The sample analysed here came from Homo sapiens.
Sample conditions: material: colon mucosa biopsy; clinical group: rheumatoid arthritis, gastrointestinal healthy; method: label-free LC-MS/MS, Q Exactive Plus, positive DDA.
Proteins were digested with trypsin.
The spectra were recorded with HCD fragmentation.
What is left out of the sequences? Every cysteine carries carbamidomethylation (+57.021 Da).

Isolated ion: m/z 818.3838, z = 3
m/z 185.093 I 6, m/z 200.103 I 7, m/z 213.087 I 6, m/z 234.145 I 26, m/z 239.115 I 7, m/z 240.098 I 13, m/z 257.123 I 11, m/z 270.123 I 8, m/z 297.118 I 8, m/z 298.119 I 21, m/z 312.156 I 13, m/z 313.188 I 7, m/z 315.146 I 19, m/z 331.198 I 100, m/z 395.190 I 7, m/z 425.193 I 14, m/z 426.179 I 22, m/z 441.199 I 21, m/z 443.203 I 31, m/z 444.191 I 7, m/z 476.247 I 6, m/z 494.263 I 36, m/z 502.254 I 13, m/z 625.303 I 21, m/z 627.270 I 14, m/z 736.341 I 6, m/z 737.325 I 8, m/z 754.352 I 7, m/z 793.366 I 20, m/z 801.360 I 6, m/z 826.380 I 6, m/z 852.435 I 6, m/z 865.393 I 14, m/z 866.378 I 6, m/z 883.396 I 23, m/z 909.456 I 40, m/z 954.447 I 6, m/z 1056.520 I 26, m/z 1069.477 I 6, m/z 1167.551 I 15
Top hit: QWQPDVEWAQQFGGAVMYPSK as its M+1 isotope, probability 80%; or QWQPDVEWAQ(deam)QFGGAVMYPSK, probability 5%
Protein: NADH dehydrogenase [ubiquinone] iron-sulfur protein 2, mitochondrial (NDUFS2, O75306)
Species: Homo sapiens
Measured neutral mass: 2452.130 Da (M+1 peak)
Peak assignments, taking the likeliest candidate:
- y2, 234.145
- y3, 331.198
- y4, 494.263
- y5, 625.303
- y8, 852.435
- y9, 909.456
- y10, 1056.520
- b2, 315.146
- b3, 443.203
- b6, 754.352
- b7, 883.396
- b8, 1069.477
- y3-H2O, 313.188
- y4-H2O, 476.247
- y11-NH3, 1167.551
- b2-NH3, 298.119
- b3-H2O, 425.193
- b3-NH3, 426.179
- b6-H2O, 736.341
- b6-NH3, 737.325
- b7-H2O, 865.393
- b7-NH3, 866.378
- internal PS, 185.093
- internal AQ, 200.103
- internal PD, 213.087
- internal QQ, 257.123
- internal PDV, 312.156
- internal PDVE, 441.199